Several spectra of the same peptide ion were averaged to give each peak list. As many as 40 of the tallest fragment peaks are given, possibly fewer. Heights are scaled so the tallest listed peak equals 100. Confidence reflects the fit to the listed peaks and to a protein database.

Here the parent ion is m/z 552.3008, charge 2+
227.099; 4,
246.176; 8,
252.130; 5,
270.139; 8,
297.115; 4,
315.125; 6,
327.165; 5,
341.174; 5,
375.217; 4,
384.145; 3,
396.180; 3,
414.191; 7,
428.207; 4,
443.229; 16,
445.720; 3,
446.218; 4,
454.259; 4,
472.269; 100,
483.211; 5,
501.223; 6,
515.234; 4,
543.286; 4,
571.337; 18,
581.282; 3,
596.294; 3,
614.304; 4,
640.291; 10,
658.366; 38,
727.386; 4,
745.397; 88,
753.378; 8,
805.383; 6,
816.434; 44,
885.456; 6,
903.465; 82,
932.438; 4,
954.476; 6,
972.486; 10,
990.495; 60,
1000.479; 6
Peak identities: 246.176 [y2 +VK], 375.217 [y3 +E], 472.269 [y4 +P], 571.337 [y5 +V], 658.366 [y6 +S], 745.397 [y7 +S], 816.434 [y8 +A], 903.465 [y9 +S], 990.495 [y10 +S], 446.218 [b5], 454.259 [y4-H2O], 727.386 [y7-H2O], 885.456 [y9-H2O], 443.229 [y9-H2O++], 972.486 [y10-H2O], 270.139 [b3-H2O], 341.174 [b4-H2O], 428.207 [b5-H2O], 515.234 [b6-H2O], 614.304 [b7-H2O], 543.286 [p-H2O++], 227.099 [int(PE)]
Possible peptides:
  LSSASSVPEVK - 99%
Modified residues: none | Formula: C47H82N12O18 | Monoisotopic mass: 1102.5870 Da | Cleavages seen: 9 of 10 | Source protein: Eukaryotic translation initiation factor 3 subunit A (TIF3A1, Q9XHR2) | Residues: 426-436 | Species: Zea mays

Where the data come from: Sample organism: Zea mays. Peptides were fragmented with CID.